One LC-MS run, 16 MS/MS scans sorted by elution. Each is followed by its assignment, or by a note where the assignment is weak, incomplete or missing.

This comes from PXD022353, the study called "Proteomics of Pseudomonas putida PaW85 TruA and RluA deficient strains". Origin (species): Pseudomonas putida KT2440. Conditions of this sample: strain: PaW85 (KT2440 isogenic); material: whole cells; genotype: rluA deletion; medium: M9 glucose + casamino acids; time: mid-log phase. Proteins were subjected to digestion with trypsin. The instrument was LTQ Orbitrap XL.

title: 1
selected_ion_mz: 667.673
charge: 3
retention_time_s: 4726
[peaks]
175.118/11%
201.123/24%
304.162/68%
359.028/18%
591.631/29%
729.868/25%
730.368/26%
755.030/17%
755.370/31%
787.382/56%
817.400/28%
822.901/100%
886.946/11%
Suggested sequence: DLKAN[Deamidated]GNRVVLEGNTDER, fair or DLKANGNRVVLEGN[Deamidated]TDER, speculative
These differ only in where the modification sits.
Marked peaks for the leading candidate:
175.118 → y1
201.123 → a2
304.162 → y2
591.631 → y16+++
729.868 → y13++
730.368 → y13++ 13C
787.382 → y14++
822.901 → y15++
886.946 → y16++

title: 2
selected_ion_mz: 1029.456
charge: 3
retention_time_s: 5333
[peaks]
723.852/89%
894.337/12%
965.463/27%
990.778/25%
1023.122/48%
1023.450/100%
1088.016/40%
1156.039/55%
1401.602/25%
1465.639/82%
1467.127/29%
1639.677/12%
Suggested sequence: DWDDDKHSGTPAAQDERPESPIGGPAAEH as its M+1 isotope, tentative
Marked peaks:
723.852 → y14++
894.337 → b7-H2O
990.778 → y28+++
1023.122 → precursor-H2O+++
1023.450 → precursor-NH3+++
1156.039 → y23++
1465.639 → b28++
1639.677 → b15

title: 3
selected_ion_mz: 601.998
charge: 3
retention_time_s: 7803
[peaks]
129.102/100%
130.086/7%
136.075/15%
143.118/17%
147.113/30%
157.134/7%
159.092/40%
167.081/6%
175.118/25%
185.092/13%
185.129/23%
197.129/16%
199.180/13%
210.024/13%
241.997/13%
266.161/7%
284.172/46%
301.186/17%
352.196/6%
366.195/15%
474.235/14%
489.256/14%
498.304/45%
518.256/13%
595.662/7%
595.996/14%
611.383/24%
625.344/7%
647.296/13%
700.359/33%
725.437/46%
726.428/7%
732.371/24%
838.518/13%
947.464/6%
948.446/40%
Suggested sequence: QLQHLESELNLTIHK as its M+1 isotope, good
Elemental formula: C79H131N23O25
Backbone bonds with an ion: 6 of 14
Marked peaks:
129.102 → y1-H2O
130.086 → y1-NH3
147.113 → y1
266.161 → y2-H2O
284.172 → y2
352.196 → b3-H2O
366.195 → b6-H2O++
474.235 → b8-H2O++
489.256 → b4-H2O
498.304 → y4
595.662 → precursor-H2O+++
595.996 → precursor-NH3+++
611.383 → y5
725.437 → y6
732.371 → b6-NH3
838.518 → y7
947.464 → b8-H2O
948.446 → b8-NH3

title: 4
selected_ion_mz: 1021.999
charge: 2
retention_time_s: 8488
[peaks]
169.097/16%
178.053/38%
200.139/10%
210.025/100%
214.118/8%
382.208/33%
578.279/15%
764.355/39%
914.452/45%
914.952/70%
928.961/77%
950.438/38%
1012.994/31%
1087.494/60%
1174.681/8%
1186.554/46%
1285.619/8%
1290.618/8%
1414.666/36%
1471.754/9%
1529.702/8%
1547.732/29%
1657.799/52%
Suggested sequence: ADAKGSVEVVHWWTSGGEK, firm
Elemental formula: C91H135N25O29
Backbone bonds with an ion: 9 of 18
Termini: one end was not made by the enzyme
Marked peaks:
200.139 → internal-AK
578.279 → y6
764.355 → y7
928.961 → y17++
950.438 → y8
1012.994 → precursor-H2O++
1087.494 → y9
1186.554 → y10
1285.619 → y11
1414.666 → y12
1657.799 → y15

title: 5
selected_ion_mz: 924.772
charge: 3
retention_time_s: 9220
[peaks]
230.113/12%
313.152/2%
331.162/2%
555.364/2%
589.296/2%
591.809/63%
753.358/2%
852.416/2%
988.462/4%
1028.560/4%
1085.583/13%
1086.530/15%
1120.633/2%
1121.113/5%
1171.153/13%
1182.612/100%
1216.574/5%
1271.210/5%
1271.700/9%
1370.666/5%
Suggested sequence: RDDTQLC[Carbamidomethyl]VVEGPTDVYAVEQTGYR as its M+1 isotope, tentative
Marked peaks:
753.358 → y6
988.462 → b8
1086.530 → y9
1216.574 → b10

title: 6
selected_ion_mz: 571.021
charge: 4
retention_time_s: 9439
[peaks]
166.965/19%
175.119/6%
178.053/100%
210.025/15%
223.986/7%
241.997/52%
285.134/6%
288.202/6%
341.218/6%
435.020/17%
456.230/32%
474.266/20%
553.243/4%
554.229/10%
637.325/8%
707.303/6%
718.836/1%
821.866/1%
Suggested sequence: HFLNSVC[Carbamidomethyl]THMADLDYGELR as its M+3 isotope, good
Elemental formula: C98H148N28O31S2
Backbone bonds with an ion: 6 of 18
Marked peaks:
175.119 → y1
285.134 → b2
288.202 → y2
474.266 → y4
637.325 → y5
707.303 → b12++

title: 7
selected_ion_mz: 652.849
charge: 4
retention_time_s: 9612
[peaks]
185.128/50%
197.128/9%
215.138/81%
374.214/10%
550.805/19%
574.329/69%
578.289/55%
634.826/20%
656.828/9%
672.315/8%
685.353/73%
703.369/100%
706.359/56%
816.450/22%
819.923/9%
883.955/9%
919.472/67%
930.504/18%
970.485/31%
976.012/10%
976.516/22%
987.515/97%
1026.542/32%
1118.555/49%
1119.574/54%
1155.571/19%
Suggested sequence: ISGLNATLAQNIVAHRDANGPFATR as its M+1 isotope, fair or ISGLN[Deamidated]ATLAQNIVAHRDANGPFATR, speculative
A deamidated peptide is hard to tell from a heavier isotope of the unmodified one.
Marked peaks for the leading candidate:
656.828 → y12++
706.359 → y13++
819.923 → y15++
883.955 → y16++
919.472 → y17++
976.012 → y18++
976.516 → y18++ 13C
1026.542 → y19++

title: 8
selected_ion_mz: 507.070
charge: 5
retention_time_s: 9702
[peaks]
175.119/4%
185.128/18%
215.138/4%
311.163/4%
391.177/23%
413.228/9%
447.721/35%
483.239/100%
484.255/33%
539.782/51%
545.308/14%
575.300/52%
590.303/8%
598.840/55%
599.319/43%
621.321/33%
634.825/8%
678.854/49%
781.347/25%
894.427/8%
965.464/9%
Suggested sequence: LTQKPQIDASDALAIALC[Carbamidomethyl]HAHTR as its M+1 isotope, firm
Elemental formula: C108H180N34O34S
Backbone bonds with an ion: 11 of 22
Marked peaks:
175.119 → y1
185.128 → internal-AL
215.138 → b2
311.163 → y5++
391.177 → y6++
413.228 → y3
447.721 → y7++
483.239 → y8++
484.255 → y4
539.782 → y9++
575.300 → y10++
590.303 → b11-H2O++
621.321 → y5
634.825 → b12++
781.347 → y6
894.427 → y7
965.464 → y8

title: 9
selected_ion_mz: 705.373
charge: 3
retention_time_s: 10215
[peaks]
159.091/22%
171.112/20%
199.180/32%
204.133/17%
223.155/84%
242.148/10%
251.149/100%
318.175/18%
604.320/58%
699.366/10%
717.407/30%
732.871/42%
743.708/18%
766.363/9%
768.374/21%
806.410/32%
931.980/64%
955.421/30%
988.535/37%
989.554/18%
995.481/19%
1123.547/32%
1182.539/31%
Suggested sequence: HLNSSDRVLVIDDFLANGK as its M+1 isotope, good
Elemental formula: C92H149N27O30
Backbone bonds with an ion: 6 of 18
Marked peaks:
204.133 → y2
223.155 → a2
251.149 → b2
318.175 → y3
699.366 → precursor-NH3+++
732.871 → b13++
806.410 → b14++
931.980 → y17++
988.535 → y18++

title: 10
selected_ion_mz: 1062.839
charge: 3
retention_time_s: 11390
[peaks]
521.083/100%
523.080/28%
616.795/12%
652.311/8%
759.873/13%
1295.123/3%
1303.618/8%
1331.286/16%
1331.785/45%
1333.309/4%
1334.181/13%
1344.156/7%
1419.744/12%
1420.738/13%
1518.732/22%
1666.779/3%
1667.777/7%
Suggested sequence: DAQARLDEVYAAYAEPDADFDKLAAEQAK as its M+2 isotope, tentative
Marked peaks:
616.795 → b11++
652.311 → b12++
759.873 → y14++
1303.618 → b12
1518.732 → y14

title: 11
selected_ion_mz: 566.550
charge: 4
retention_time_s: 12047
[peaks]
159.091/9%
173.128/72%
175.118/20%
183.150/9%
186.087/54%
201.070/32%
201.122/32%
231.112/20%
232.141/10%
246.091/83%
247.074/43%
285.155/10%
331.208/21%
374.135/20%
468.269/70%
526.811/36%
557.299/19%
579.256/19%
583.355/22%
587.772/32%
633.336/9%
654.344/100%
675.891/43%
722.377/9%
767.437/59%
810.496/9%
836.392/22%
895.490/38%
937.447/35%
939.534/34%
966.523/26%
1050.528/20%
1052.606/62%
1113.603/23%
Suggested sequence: VTDAVHAEGGVIFAQLWHVGR as its M+1 isotope, firm
Elemental formula: C103H156N30O28
Backbone bonds with an ion: 11 of 20
Marked peaks:
159.091 → imm. W
173.128 → a2
175.118 → y1
201.122 → b2
232.141 → y2
331.208 → y3
468.269 → y4
557.299 → y9++
654.344 → y5
767.437 → y6
895.490 → y7
937.447 → b10
966.523 → y8
1113.603 → y9

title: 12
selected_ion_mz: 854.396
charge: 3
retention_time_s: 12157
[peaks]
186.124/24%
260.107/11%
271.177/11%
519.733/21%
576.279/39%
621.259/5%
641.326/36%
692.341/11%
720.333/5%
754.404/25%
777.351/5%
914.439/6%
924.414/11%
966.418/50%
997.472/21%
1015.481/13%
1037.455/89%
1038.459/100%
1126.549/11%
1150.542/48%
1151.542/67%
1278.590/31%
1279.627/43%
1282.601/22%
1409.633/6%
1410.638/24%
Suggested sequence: ERGYDVGFNLMQIANC[Carbamidomethyl]SESEIK as its M+1 isotope, good
Elemental formula: C108H170N30O38S2
Backbone bonds with an ion: 11 of 21
Marked peaks:
260.107 → internal-MQ
519.733 → b9++
576.279 → b10++
621.259 → b5
692.341 → y6
720.333 → b6
777.351 → b7
924.414 → b8
966.418 → y8
1037.455 → y9
1038.459 → b9
1150.542 → y10
1151.542 → b10
1278.590 → y11
1282.601 → b11
1409.633 → y12
1410.638 → b12

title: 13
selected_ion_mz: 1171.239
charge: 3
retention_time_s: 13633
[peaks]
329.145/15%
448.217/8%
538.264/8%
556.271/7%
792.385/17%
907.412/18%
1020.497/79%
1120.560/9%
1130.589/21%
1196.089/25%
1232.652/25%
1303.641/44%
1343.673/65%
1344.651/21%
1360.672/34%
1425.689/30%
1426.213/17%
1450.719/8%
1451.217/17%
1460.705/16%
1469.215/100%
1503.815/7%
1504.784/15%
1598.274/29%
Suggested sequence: STGAGSISMLSQMGINTDQQTGLLVLDDTKWDK as its M+1 isotope, good
Elemental formula: C148H244N40O54S2
Backbone bonds with an ion: 11 of 32
Marked peaks:
448.217 → y3
556.271 → b7-H2O
792.385 → y6
907.412 → y7
1020.497 → y8
1130.589 → y20++
1196.089 → y21++
1232.652 → y10
1303.641 → y23++
1425.689 → y25++
1460.705 → y26-NH3++
1469.215 → y26++
1503.815 → y13

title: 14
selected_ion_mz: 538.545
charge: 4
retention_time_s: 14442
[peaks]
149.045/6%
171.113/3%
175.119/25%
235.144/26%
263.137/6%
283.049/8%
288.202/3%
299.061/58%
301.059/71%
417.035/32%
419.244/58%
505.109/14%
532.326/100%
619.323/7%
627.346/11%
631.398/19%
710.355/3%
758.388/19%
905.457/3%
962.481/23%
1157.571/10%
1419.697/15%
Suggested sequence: VYTDLAEGLKDVDVVIMLR as its M+2 isotope, good
Elemental formula: C96H161N23O30S
Backbone bonds with an ion: 8 of 18
Marked peaks:
171.113 → internal-GL
175.119 → y1
235.144 → a2
263.137 → b2
288.202 → y2
419.244 → y3
532.326 → y4
631.398 → y5
710.355 → b13++
962.481 → b9
1419.697 → b13

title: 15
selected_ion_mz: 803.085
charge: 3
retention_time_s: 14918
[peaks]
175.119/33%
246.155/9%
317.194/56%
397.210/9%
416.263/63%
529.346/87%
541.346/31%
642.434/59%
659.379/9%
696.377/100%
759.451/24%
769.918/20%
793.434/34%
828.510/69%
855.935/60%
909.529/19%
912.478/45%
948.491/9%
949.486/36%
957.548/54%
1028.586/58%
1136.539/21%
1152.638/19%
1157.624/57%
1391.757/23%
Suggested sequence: GPLEWLGDFPAAGWHLTAAQLR as its M+1 isotope, good
Elemental formula: C113H164N30O29
Backbone bonds with an ion: 10 of 21
Marked peaks:
175.119 → y1
397.210 → b4
416.263 → y3
659.379 → y6
696.377 → b6
769.918 → y14++
855.935 → y16++
909.529 → y8
912.478 → y17++
1152.638 → y10
1391.757 → y13
Looks chimeric with: LSGC[Carbamidomethyl]KDFVTAGLEAEWLLVAAR (3+), giving y2 246.155, y3 317.194, y5 529.346, y6 642.434, y7 828.510, y8 957.548, y9 1028.586, b11 1136.539

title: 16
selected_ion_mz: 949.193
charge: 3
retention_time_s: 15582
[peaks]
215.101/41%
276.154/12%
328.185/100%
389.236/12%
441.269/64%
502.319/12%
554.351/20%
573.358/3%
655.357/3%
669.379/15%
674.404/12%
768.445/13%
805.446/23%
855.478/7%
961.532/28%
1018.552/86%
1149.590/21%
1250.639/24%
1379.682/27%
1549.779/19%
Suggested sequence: DVLLLDVSP[Oxidation]LTLGIETMGGVMTALIEK as its M+1 isotope, good or DVLLLDVSPLTLGIETM[Oxidation]GGVMTALIEK as its M+1 isotope, speculative
These differ only in where the modification sits.
Elemental formula: C126H218N28O41S2
Backbone bonds with an ion: 19 of 26
Marked peaks for the leading candidate:
215.101 → b2
276.154 → y2
328.185 → b3
389.236 → y3
441.269 → b4
502.319 → y4
554.351 → b5
573.358 → y5
669.379 → b6
674.404 → y6
768.445 → b7
805.446 → y7
855.478 → b8
961.532 → y9
1018.552 → y10
1149.590 → y11
1250.639 → y12
1379.682 → y13
1549.779 → y15